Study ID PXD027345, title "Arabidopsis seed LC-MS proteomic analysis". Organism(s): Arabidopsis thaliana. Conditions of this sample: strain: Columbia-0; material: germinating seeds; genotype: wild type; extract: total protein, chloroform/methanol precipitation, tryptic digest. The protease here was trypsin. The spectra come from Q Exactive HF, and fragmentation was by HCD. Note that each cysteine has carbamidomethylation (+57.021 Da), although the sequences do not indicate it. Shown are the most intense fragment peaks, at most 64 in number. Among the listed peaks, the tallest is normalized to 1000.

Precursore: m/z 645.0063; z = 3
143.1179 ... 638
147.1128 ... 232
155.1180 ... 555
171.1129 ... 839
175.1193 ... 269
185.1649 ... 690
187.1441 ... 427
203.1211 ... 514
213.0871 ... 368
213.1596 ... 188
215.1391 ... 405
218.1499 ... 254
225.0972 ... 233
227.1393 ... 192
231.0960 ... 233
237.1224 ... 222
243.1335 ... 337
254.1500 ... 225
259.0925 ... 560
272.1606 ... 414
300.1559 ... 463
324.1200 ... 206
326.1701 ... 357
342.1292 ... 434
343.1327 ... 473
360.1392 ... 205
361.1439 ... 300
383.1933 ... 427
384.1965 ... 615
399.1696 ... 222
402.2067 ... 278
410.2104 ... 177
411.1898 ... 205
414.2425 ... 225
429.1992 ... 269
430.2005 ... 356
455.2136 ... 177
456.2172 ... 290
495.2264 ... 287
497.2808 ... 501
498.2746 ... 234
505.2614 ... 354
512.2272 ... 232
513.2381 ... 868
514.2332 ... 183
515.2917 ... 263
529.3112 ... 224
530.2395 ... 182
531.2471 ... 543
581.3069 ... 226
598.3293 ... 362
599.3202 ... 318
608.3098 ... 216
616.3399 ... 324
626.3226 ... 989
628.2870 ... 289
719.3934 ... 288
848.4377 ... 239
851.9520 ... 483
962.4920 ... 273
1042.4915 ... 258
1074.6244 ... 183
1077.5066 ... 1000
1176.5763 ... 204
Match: VMSNQEAVDSIKGIKDAK (60%); other (40%)
Measured neutral mass: 1931.997 Da
Assigned peaks: [(147.1128, "y1"), (203.1211, "a2"), (218.1499, "y2"), (851.9520, "y16++"), (1074.6244, "y10")]
Likely co-fragmented peptide: IVDNETISVDGK (2+), giving b2 213.1596, y5 505.2614, y7 719.3934, y8 848.4377, y10 1077.5066, y11 1176.5763